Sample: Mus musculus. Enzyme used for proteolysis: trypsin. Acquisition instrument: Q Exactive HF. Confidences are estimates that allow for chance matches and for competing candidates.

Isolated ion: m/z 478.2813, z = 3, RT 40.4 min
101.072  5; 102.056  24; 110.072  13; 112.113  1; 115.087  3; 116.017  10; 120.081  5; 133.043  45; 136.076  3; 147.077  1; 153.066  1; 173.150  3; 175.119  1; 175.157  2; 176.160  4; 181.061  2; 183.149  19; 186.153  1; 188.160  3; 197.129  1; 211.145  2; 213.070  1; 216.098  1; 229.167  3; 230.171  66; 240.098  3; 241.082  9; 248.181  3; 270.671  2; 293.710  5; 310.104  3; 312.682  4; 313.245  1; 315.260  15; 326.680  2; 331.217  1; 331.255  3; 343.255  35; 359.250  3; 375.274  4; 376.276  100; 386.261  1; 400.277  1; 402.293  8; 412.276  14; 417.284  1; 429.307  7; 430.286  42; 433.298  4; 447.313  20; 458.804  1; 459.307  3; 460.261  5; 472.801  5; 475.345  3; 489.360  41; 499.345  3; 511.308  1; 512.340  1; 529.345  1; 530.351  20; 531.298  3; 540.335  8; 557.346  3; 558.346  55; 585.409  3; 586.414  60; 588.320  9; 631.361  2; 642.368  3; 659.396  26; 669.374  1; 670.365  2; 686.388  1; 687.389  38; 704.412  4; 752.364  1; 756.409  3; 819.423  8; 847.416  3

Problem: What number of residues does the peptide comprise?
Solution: Residues: 8.

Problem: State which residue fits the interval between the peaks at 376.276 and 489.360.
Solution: Between the peaks lies a gap of 113.084, matching leucine or isoleucine (L/I), for which the residue mass is 113.084.

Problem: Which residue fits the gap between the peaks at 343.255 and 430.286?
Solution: A gap of 87.031 fits serine (S), residue mass 87.032.

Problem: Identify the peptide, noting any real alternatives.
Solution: [+229.1629]-LSQEC[+57.0215]PIK[+229.1629]
Est. probability: 99%

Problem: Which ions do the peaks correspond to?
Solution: 376.276 is y1 | 230.171 is tag ion | 586.414 is y3 | 558.346 is b3 | 133.043 is Imm-C(cam) | 430.286 is b2 | 489.360 is y2 | 687.389 is b4 | 343.255 is b1 | 659.396 is a4 | 102.056 is Imm-E | 530.351 is a3 | 183.149 is PI-CO internal | 315.260 is a1 | 412.276 is b2-H2O | 540.335 is b3-H2O | 402.293 is a2 | 819.423 is a5 | 293.710 is y3²⁺ | 101.072 is Imm-Q | 847.416 is b5 | 359.250 is y1-NH3 | 670.365 is b4-NH3 | 211.145 is PI internal | 669.374 is b4-H2O | 216.098 is SQ internal

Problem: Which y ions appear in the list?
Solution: y1, y2 and y3.

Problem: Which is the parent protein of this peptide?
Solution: eIF5-mimic protein 1 (Bzw2, Q91VK1), residues 266 to 273.

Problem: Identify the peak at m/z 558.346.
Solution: m/z 558.346 is assigned as b3, that is, the first 3 residues (LSQ), charge 1+.